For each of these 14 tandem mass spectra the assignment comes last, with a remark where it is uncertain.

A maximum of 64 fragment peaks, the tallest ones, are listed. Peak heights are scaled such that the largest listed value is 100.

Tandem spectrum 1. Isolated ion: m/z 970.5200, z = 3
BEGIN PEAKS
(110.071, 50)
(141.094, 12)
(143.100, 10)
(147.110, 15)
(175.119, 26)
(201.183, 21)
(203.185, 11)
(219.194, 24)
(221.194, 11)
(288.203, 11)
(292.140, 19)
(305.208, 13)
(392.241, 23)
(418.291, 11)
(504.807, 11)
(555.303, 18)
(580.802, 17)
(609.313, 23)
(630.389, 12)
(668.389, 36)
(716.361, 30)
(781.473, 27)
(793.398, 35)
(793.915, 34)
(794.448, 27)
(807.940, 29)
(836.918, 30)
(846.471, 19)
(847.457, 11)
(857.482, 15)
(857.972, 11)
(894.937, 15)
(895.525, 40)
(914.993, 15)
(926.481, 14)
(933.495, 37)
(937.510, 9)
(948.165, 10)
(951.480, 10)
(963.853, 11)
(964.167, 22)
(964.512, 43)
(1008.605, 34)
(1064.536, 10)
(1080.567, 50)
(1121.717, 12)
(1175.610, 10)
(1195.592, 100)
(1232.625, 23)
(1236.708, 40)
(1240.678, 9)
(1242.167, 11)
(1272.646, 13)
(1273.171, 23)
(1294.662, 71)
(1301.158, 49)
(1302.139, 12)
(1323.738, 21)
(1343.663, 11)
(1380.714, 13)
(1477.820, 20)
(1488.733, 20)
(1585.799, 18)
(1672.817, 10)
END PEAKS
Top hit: (+304.21)-SYLINLIDSPGHVDFSSEVTAALR selected as M+1, probability 99%
Explained intensity: 64% | Organism: Phaeodactylum tricornutum | Neutral mass: 2908.538 Da (M+1 peak) | Residues the ladder does not order: I7-D8, S17-E18, V19-A22
Peaks accounted for: y11 at 1195.59; y12 at 1294.66; Imm-H at 110.07; y10 at 1080.57; parent-NH3+++ at 964.51; b8 at 1236.71; b5 at 895.53; y9 at 933.50; b3 at 668.39; y15++ at 793.40; b6 at 1008.61; y16++ at 836.92; y13++ at 716.36; b12++ at 807.94; b4 at 781.47; y1 at 175.12; b1 at 392.24; parent-H2O+++ at 964.17; b9 at 1323.74; y14 at 1488.73; b11 at 1477.82; y8 at 846.47; int(PGH) at 292.14; y15 at 1585.80; b2 at 555.30; b13++ at 857.48; b14++ at 914.99; y6 at 630.39; y2 at 288.20; y16 at 1672.82; y20++ at 1064.54

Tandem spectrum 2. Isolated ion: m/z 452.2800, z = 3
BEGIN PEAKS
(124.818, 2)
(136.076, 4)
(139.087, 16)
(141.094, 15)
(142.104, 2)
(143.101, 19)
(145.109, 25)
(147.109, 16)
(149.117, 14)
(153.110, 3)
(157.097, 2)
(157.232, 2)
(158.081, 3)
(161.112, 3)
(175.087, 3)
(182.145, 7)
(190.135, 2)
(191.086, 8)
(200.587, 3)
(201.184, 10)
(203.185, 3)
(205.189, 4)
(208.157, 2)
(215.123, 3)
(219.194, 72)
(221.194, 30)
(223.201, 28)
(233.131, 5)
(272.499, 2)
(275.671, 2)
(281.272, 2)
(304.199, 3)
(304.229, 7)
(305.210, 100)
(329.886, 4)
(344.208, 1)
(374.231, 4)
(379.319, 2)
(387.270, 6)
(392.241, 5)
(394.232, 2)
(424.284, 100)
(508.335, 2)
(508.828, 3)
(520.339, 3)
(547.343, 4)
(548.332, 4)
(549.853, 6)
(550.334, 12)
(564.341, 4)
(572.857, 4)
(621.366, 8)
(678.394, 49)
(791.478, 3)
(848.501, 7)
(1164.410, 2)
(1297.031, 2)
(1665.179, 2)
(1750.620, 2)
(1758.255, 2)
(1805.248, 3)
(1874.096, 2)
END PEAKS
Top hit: (+304.21)-TVGIGAYLVR selected as M+2, probability 90%
Explained intensity: 29% | Organism: Phaeodactylum tricornutum | Neutral mass: 1353.818 Da (M+2 peak) | Residues the ladder does not order: T1-V2, L8-R10
Peaks accounted for: cleaved tag at 305.21; y6 at 678.39; y4 at 550.33; y5 at 621.37; y8 at 848.50; y3 at 387.27; Imm-Y at 136.08; y7 at 791.48; y4++ at 275.67

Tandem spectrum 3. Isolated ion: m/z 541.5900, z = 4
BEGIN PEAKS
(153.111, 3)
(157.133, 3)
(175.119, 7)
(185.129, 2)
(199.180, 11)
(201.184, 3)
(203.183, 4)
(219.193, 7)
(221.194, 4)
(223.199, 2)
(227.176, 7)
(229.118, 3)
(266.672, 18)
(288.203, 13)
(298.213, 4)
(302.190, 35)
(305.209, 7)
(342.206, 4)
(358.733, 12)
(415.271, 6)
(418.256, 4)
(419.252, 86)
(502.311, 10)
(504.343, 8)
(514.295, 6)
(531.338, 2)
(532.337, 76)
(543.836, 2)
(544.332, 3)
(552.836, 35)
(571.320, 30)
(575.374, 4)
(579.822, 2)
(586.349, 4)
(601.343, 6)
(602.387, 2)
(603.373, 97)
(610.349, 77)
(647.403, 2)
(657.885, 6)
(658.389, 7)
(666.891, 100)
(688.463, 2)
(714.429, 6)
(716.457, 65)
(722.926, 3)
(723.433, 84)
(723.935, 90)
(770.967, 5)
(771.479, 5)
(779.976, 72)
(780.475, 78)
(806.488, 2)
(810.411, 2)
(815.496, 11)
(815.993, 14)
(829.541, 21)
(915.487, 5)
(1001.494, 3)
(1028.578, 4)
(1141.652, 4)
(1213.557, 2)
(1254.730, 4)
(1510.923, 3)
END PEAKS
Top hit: (+304.21)-NIAILLDTK(+304.21)GPEIR selected as M+2, probability 99%
Explained intensity: 88% | Organism: Phaeodactylum tricornutum | Neutral mass: 2162.331 Da (M+2 peak) | Residues the ladder does not order: P11-E12
Peaks accounted for: y9++ at 666.89; b3 at 603.37; y10++ iso1 at 723.94; b1 at 419.25; y10++ at 723.43; y11++ iso1 at 780.48; y8++ at 610.35; b2 at 532.34; y11++ at 779.98; b4 at 716.46; y7++ at 552.84; y5 at 571.32; b5 at 829.54; b10-NH3++ at 815.99; y2 at 288.20; int(IL-CO) at 199.18; y12++ at 815.50; y6++ at 502.31; a2 at 504.34; y1 at 175.12; y9-H2O++ iso1 at 658.39; int(IL) at 227.18; cleaved tag at 305.21; y10-H2O++ at 714.43; y4 at 514.30; y9-H2O++ at 657.89; y8-H2O++ at 601.34; y11-H2O++ at 770.97; a3 at 575.37; int(IAI) at 298.21; b3-NH3 at 586.35; int(LD) at 229.12; int(IA-CO) at 157.13; y7-H2O++ at 543.84; int(IA) at 185.13; a4 at 688.46; y12-H2O++ at 806.49

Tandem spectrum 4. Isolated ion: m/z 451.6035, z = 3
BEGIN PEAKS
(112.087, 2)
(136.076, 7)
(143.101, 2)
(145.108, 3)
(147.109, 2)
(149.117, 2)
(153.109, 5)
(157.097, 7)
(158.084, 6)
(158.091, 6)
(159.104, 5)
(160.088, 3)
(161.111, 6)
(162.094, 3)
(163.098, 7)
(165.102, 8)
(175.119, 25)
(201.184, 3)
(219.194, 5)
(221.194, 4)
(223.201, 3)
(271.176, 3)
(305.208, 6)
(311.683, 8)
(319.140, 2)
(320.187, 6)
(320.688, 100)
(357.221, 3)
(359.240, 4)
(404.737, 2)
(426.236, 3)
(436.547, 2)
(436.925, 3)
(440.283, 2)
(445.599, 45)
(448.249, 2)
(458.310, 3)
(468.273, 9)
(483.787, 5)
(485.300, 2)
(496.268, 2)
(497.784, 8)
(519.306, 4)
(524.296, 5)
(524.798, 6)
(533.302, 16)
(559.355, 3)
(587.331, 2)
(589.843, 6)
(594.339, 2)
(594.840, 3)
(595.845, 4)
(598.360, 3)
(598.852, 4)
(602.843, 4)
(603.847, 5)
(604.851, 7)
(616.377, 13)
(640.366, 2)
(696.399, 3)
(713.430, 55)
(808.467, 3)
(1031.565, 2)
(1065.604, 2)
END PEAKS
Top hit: unassigned
Neutral mass: 1351.789 Da

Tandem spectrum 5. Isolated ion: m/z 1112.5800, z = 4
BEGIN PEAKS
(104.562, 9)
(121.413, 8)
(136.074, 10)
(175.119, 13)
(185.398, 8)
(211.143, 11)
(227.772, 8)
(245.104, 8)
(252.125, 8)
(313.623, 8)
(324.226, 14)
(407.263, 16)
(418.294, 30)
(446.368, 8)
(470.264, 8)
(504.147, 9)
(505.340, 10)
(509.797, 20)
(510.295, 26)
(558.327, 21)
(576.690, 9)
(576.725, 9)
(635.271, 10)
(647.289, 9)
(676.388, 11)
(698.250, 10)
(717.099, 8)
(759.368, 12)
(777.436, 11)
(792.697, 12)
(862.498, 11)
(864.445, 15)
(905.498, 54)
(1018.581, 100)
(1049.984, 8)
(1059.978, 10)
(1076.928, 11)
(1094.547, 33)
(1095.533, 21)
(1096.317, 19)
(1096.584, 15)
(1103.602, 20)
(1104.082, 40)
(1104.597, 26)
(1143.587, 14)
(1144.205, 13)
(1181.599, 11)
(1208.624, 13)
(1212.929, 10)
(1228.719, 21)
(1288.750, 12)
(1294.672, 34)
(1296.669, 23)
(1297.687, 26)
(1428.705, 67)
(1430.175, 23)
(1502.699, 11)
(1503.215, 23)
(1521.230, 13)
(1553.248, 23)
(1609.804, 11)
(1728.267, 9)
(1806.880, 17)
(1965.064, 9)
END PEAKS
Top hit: (+304.21)-NGSITQLPILTM(+15.99)PNDDITHPIPDLTGYITEGQIYLDR selected as M+2, probability 80%
Neutral mass: 4446.291 Da (M+2 peak)
Peaks accounted for: b7 at 1018.58; y25++ at 1428.71; b6 at 905.50; y9 at 1094.55; b21++ at 1296.67; b9 at 1228.72; y7 at 864.45; int(LPI) at 324.23; y1 at 175.12; b5 at 777.44; b4 at 676.39; Imm-Y at 136.07

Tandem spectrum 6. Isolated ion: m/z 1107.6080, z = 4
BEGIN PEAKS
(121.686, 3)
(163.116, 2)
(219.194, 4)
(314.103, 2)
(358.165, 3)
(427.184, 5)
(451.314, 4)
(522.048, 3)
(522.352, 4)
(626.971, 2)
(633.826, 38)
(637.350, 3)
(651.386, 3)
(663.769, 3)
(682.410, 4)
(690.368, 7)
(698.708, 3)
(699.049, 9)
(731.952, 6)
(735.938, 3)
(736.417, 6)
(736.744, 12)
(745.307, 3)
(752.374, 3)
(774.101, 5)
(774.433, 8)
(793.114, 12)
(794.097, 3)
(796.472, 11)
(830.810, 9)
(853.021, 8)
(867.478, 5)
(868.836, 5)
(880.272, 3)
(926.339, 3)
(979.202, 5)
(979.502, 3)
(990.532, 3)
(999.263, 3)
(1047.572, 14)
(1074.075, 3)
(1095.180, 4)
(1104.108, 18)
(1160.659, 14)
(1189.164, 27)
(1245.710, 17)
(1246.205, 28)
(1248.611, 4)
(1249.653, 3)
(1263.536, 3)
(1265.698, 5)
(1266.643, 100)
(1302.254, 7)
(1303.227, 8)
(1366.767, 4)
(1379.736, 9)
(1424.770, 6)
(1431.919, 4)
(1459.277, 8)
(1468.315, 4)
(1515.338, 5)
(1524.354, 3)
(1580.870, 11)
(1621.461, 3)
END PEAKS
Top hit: (+304.21)-AK(+304.21)IEAELVEIC(+57.02)NDILGIIEDSLIPNSTSEEAK(+304.21) selected as M+1, probability 99%
Explained intensity: 66% | Organism: Phaeodactylum tricornutum | Neutral mass: 4426.403 Da (M+1 peak) | Residues the ladder does not order: A1-V8, C11-D13, D20-L22, P24-T27, S28-E29
Peaks accounted for: y9 at 1266.64; y9++ at 633.83; b17++ iso1 at 1246.21; b16++ at 1189.16; b14++ at 1104.11; b17++ at 1245.71; b13++ at 1047.57; b15++ at 1160.66; b9++ at 796.47; b23++ at 1580.87; y10 at 1379.74; b10++ at 853.02; b21-NH3++ at 1459.28; y10++ at 690.37; b18++ at 1302.25; b8++ at 731.95; y5 at 867.48; b22-H2O++ at 1515.34; y1 at 451.31; y2 at 522.35; b19++ at 1366.77; b22++ at 1524.35; y3 at 651.39

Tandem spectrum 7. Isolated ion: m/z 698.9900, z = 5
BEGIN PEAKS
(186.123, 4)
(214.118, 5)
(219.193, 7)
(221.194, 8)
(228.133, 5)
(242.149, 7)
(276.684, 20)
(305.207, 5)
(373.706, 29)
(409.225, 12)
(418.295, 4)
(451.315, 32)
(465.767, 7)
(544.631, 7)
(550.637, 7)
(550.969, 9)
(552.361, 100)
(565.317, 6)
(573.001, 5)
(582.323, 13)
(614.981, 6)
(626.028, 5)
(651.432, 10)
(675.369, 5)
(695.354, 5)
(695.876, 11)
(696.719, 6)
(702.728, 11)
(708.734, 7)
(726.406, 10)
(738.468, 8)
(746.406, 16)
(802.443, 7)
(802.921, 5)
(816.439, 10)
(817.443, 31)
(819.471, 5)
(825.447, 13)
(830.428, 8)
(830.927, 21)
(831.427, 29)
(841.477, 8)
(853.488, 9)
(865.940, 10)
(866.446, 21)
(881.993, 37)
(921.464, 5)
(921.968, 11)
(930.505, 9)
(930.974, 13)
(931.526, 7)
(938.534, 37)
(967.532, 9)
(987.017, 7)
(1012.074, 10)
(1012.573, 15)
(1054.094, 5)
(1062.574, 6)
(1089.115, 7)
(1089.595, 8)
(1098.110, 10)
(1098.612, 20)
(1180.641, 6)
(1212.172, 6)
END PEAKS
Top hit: (+304.21)-LYTM(+15.99)EK(+304.21)TGTLLFTAINVNDSVTK(+304.21) selected as M+3, probability 70%; (+304.21)-LYTM(+15.99)EK(+304.21)TGTLLFTAIN(+0.98)VNDSVTK(+304.21) selected as M+2, probability 25%
The 1 Da shift has two readings: isotope or deamidation.
Organism: Phaeodactylum tricornutum | Neutral mass: 3489.914 Da (M+3 peak)
Peaks accounted for under the best match: y2 at 552.36; b11++ at 938.53; b10++ at 881.99; y1 at 451.32; b14++ iso1 at 1098.61; y2++ at 276.68; b12++ iso1 at 1012.57; b9++ at 825.45; y21^5 at 582.32; b12++ at 1012.07; b14++ at 1098.11; y3 at 651.43; b9-H2O++ at 816.44; y5 at 853.49; y6 at 967.53; b14-NH3++ at 1089.60; y4 at 738.47; b14-H2O++ at 1089.12; y8 at 1180.64; int(NV) at 214.12; int(IN) at 228.13; b1 at 418.30; int(NV-CO) at 186.12

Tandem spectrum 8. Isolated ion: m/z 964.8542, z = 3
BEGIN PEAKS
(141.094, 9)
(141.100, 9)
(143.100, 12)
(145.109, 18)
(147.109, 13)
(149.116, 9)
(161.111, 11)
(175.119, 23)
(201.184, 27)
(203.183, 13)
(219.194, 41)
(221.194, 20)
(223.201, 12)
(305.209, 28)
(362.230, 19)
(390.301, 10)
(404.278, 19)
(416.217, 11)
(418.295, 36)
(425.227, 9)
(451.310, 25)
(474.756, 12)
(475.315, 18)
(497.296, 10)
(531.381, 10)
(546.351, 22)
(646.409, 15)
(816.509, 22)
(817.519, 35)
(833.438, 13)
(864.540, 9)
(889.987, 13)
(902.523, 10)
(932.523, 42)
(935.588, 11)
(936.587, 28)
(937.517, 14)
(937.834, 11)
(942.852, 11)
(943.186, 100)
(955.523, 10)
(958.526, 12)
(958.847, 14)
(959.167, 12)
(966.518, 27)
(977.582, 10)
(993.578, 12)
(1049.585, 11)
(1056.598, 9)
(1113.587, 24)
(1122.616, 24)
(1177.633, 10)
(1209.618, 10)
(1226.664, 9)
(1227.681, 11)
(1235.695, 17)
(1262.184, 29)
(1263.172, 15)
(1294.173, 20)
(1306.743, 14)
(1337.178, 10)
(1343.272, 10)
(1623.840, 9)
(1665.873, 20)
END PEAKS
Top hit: (+304.21)-GLAM(+15.99)SSVFIGNSTAIQ(+0.98)EAWK(+304.21)R selected as M+1, probability 85%
Explained intensity: 40% | Neutral mass: 2891.541 Da (M+1 peak) | Residues the ladder does not order: M4-V7, G10-T13, A18-K20
Peaks accounted for: parent-CH4SO+++ at 943.19; cleaved tag at 305.21; b7 at 966.52; y6 at 1122.62; b8 at 1113.59; y1 at 175.12; b3 at 546.35; y12 at 1665.87; b1 at 362.23; b2 at 475.32; y7 at 1235.70; parent-NH3+++ at 958.85; y8 at 1306.74; y13++ at 889.99; y12++ at 833.44; parent-H2O+++ at 958.53; y5 at 993.58; b8-CH4SO at 1049.59; b7-CH4SO at 902.52; y5++ at 497.30; y4 at 864.54; b9 at 1226.66

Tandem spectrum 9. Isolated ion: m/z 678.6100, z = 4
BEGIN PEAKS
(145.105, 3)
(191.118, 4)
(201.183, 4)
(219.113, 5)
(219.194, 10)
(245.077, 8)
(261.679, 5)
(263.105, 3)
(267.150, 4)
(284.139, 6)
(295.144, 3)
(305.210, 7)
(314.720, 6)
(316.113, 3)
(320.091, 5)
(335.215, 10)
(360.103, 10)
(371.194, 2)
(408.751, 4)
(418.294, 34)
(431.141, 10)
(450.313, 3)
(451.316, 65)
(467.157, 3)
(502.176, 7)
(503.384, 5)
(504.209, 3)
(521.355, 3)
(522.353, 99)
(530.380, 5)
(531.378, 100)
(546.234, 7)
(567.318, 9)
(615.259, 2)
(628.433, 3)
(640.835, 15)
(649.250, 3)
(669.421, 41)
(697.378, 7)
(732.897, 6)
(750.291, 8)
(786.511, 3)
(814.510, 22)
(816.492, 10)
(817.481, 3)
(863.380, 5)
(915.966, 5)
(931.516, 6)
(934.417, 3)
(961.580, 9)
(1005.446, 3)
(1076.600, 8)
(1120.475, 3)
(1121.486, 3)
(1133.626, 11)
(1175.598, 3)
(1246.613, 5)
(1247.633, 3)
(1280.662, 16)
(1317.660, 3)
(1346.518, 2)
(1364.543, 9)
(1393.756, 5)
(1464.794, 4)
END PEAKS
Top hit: (+304.21)-LLPWFDGM(+15.99)LAADEDFFAK(+304.21) selected as M+1, probability 99%
Explained intensity: 81% | Organism: Phaeodactylum tricornutum | Neutral mass: 2710.411 Da (M+1 peak) | Residues the ladder does not order: D12-E13
Peaks accounted for: b2 at 531.38; y2 at 522.35; y1 at 451.32; y3 at 669.42; b1 at 418.29; b4 at 814.51; b8 at 1280.66; b7 at 1133.63; y3++ at 335.22; int(ADED) at 431.14; y4 at 816.49; int(DED) at 360.10; b5 at 961.58; int(DE) at 245.08; int(PWFDGM(+15.99)) at 750.29; b6 at 1076.60; cleaved tag at 305.21; int(PWFD) at 546.23; y5 at 931.52; int(PW) at 284.14; int(DGM(+15.99)) at 320.09; y2++ at 261.68; a2 at 503.38; b9 at 1393.76; int(FA) at 219.11; y8 at 1246.61; int(FA-CO) at 191.12; int(FF-CO) at 267.15; y4++ at 408.75; b10 at 1464.79; int(ADE) at 316.11; y7 at 1175.60; y9 at 1317.66; int(FF) at 295.14; a4 at 786.51; b3 at 628.43; int(FDGM(+15.99)) at 467.16; int(LAAD) at 371.19

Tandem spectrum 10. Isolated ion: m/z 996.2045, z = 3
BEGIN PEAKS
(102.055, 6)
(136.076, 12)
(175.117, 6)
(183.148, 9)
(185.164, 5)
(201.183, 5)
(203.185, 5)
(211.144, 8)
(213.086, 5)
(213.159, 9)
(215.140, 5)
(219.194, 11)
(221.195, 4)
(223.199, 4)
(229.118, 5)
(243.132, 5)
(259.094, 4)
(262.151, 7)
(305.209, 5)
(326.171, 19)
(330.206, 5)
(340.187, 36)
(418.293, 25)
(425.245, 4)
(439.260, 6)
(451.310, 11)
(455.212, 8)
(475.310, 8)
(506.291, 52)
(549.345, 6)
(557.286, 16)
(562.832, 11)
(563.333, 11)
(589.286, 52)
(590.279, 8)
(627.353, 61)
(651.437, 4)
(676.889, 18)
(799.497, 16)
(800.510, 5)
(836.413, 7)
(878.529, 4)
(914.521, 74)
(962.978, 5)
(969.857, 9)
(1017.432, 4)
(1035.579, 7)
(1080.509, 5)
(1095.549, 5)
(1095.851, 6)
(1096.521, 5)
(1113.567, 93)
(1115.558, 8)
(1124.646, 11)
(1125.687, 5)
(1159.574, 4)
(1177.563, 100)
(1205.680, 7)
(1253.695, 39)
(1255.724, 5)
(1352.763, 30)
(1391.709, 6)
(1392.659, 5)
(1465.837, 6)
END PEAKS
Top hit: (+304.21)-LGPGGLDPLEVIETLPPGM(+15.99)VAAFESR selected as M+1, probability 55%; (+304.21)-LGPGGLDPLEVIETLPP(+15.99)GMVAAFESR selected as M+1, probability 45%
Same sequence; the site is what is uncertain.
Neutral mass: 2985.592 Da (M+1 peak)
Peaks accounted for under the best match: y11 at 1177.56; y11-CH4SO at 1113.57; b7 at 914.52; y11++ at 589.29; b10 at 1253.70; int(PLE) at 340.19; b11 at 1352.76; b1 at 418.29; int(LDP) at 326.17; y11-CH4SO++ at 557.29; b6 at 799.50; b9 at 1124.65; int(VI) at 213.16; int(PL-CO) at 183.15; b2 at 475.31; int(PL) at 211.14; y8-NH3++ at 455.21; y2 at 262.15; y1 at 175.12; Imm-E at 102.06; y13 at 1391.71; b12 at 1465.84; cleaved tag at 305.21; int(DP) at 213.09; int(LD) at 229.12; y10 at 1080.51; int(LE) at 243.13; int(VI-CO) at 185.16; int(TL) at 215.14; y11-H2O at 1159.57

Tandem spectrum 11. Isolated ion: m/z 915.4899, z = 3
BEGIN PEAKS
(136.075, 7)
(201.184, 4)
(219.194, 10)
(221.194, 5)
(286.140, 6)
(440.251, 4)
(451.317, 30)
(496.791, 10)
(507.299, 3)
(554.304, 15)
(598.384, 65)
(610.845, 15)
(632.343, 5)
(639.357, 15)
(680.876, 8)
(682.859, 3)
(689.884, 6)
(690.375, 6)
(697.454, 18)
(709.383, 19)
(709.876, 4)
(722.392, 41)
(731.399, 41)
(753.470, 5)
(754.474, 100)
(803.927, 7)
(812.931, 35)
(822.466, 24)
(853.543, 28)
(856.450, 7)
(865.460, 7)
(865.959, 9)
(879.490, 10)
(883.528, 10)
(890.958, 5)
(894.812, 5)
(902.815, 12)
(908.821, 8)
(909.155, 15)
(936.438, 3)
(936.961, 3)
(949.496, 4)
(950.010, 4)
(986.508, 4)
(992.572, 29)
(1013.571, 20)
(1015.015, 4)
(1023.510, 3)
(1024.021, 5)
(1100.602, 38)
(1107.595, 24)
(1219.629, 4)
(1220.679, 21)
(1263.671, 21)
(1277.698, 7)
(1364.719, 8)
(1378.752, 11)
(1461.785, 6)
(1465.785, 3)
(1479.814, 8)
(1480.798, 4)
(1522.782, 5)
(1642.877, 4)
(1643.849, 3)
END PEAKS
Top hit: (+304.21)-M(+15.99)GTVIGIDLGTTYSC(+57.02)VGVFK(+304.21) selected as M+2, probability 99%
Explained intensity: 62% | Organism: Phaeodactylum tricornutum | Neutral mass: 2743.448 Da (M+2 peak) | Residues the ladder does not order: M1-V4
Peaks accounted for: y4 at 754.47; y2 at 598.38; y7 at 1100.60; y1 at 451.32; b7 at 992.57; y5 at 853.54; b8 at 1107.60; b5 at 822.47; b9 at 1220.68; y8 at 1263.67; y6 at 1013.57; b4 at 709.38; y3 at 697.45; parent-NH3+++ at 909.16; b11 at 1378.75; b6 at 879.49; b12 at 1479.81; y9 at 1364.72; parent-H2O+++ at 908.82; b10 at 1277.70; Imm-Y at 136.08; b12-H2O at 1461.79; int(GID) at 286.14; y8++ at 632.34; y11 at 1522.78; b13 at 1642.88; y9++ at 682.86

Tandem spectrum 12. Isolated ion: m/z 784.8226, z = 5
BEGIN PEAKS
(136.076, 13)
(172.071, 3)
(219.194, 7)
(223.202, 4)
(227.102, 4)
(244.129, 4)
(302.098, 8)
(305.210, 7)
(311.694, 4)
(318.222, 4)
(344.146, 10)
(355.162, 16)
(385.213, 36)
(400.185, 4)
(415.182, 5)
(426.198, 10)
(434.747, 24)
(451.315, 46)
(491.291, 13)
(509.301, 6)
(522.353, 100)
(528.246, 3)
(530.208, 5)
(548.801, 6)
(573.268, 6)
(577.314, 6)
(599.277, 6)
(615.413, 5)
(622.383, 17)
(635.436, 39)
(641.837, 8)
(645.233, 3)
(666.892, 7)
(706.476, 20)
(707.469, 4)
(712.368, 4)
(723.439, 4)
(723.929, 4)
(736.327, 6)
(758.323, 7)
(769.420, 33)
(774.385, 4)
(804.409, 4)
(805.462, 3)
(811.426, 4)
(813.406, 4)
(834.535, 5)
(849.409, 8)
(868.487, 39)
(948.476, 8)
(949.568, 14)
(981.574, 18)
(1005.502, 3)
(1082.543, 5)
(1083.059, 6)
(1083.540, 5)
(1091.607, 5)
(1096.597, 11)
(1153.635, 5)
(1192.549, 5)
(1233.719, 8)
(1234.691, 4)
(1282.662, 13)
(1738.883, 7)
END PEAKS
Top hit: (+304.21)-GFLM(+15.99)VLN(+0.98)GELDDLPEQAFYLVGNIDQAIAK(+304.21) selected as M+1, probability 90%
Explained intensity: 70% | Organism: Phaeodactylum tricornutum | Neutral mass: 3919.077 Da (M+1 peak) | Residues the ladder does not order: G8-E9, L10-L13, P14-Y19, G22-I24
Peaks accounted for: y2 at 522.35; y1 at 451.32; b5 at 868.49; y3 at 635.44; b4 at 769.42; y4 at 706.48; b6 at 981.57; b3 at 622.38; int(PEQ) at 355.16; y6 at 949.57; Imm-Y at 136.08; b2-H2O at 491.29; b9 at 1282.66; b7 at 1096.60; int(LDD) at 344.15; int(PEQA) at 426.20; y9 at 1233.72; int(N(+0.98)GE) at 302.10; y10++ at 666.89; b13 at 1738.88; cleaved tag at 305.21; b2 at 509.30; int(PEQAFY) at 736.33; int(PEQAF) at 573.27; y5 at 834.54; int(LN(+0.98)GE) at 415.18; int(GNID) at 400.19; y3++ at 318.22; y29^5 at 712.37; y11++ at 723.44; int(PE) at 227.10; int(GN) at 172.07

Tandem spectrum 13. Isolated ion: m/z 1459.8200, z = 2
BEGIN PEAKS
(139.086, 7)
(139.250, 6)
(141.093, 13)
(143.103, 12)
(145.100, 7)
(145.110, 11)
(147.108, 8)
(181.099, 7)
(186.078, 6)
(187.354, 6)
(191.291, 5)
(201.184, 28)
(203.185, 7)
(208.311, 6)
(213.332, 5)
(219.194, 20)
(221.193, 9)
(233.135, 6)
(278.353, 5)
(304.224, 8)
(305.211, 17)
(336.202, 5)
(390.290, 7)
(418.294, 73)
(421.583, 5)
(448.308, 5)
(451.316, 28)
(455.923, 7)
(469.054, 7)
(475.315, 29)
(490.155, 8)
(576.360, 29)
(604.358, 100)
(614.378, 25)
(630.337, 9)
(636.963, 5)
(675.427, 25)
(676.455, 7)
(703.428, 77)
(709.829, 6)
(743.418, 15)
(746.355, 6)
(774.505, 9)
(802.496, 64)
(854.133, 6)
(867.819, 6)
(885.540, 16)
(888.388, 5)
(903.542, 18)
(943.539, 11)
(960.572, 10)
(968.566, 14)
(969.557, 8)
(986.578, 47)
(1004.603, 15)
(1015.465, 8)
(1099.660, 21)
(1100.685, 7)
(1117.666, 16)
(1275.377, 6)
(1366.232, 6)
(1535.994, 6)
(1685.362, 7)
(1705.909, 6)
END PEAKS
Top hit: (+304.21)-LGEVVTTIPTIGFNVETVEYK(+304.21) selected as M+1, probability 85%; (+304.21)-LGEVVTTIPTIGFN(+0.98)VETVEYK(+304.21), probability 15%
The 1 Da shift has two readings: isotope or deamidation.
Explained intensity: 63% | Organism: Phaeodactylum tricornutum | Neutral mass: 2917.625 Da (M+1 peak) | Residues the ladder does not order: P9-E16, T17-V18
Peaks accounted for under the best match: b3 at 604.36; b4 at 703.43; b1 at 418.29; b5 at 802.50; b7-H2O at 986.58; b2 at 475.32; a3 at 576.36; y1 at 451.32; y2 at 614.38; a4 at 675.43; b8-H2O at 1099.66; b6 at 903.54; cleaved tag at 305.21; b6-H2O at 885.54; b8 at 1117.67; y3 at 743.42; b7 at 1004.60; y5 at 943.54

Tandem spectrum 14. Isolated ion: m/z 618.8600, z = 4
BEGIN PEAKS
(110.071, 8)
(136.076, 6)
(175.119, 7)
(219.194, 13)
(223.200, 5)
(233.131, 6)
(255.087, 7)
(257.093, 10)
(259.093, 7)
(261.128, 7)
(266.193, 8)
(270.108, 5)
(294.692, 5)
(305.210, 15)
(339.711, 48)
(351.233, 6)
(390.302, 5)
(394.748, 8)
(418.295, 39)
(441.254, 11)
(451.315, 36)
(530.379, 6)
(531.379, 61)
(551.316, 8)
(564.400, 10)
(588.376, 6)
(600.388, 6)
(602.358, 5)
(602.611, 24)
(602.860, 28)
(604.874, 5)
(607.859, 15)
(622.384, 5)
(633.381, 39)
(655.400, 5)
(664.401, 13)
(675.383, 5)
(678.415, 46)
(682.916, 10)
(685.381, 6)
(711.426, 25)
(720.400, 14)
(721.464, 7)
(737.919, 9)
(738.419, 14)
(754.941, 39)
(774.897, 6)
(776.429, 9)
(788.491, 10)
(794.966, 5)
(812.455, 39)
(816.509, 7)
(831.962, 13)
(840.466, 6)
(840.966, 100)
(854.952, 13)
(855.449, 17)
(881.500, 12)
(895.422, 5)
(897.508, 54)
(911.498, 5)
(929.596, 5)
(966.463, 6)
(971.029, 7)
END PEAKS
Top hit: (+304.21)-LLM(+15.99)IGDSGVGK(+304.21)TC(+57.02)LLLR selected as M+2, probability 35%
Neutral mass: 2471.411 Da (M+2 peak)
Peaks accounted for: y13++ iso1 at 840.97; b2 at 531.38; b3 at 678.42; b1 at 418.30; parent-CH4SO++++ iso2 at 602.86; parent-CH4SO++++ iso1 at 602.61; cleaved tag at 305.21; y13-NH3++ at 831.96; y1 at 175.12; y13++ at 840.47; parent-CH4SO++++ at 602.36; a1 at 390.30

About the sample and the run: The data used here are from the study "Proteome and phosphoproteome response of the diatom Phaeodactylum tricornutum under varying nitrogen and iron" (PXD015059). Origin (species): Phaeodactylum tricornutum. Enzyme: trypsin. The measurements were made on LTQ Orbitrap Velos.